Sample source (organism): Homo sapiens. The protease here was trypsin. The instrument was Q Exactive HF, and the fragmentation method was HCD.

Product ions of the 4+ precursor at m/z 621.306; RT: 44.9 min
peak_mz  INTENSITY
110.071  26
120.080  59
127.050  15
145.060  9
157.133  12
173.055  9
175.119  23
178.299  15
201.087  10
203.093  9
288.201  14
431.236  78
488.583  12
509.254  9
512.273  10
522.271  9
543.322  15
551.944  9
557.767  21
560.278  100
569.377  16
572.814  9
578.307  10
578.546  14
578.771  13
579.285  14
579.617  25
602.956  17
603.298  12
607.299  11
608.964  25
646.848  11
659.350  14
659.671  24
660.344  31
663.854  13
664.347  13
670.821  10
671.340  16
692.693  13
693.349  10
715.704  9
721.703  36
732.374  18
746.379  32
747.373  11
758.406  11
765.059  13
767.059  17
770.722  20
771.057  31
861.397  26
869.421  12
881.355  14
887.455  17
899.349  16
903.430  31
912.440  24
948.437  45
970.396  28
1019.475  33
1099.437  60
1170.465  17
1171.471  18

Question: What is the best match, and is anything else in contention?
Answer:
* GDFSVHISRN[Deamidated]VIHASDSVEGAQR | fairly confident, 90%

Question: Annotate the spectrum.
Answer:
* 110.071 = imm(H)
* 120.080 = imm(F)
* 145.060 = a2
* 173.055 = b2
* 175.119 = y1
* 431.236 = y4
* 488.583 = b13 3+
* 557.767 = b10 2+
* 560.278 = y5
* 578.771 = y11 2+
* 579.617 = b16 3+
* 607.299 = b11 2+
* 659.350 = y6
* 659.671 = y18 3+
* 692.693 = y19 3+
* 721.703 = y20 3+
* 732.374 = b13 2+
* 746.379 = y7
* 770.722 = y21 3+
* 771.057 = y21 3+ M+1
* 861.397 = y8
* 903.430 = b17-H2O 2+
* 912.440 = b17 2+
* 948.437 = y9
* 1019.475 = y10

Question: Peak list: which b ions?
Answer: b2, b10, b11, b13, b16 and b17.

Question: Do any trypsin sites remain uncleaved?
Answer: 1, located after R9.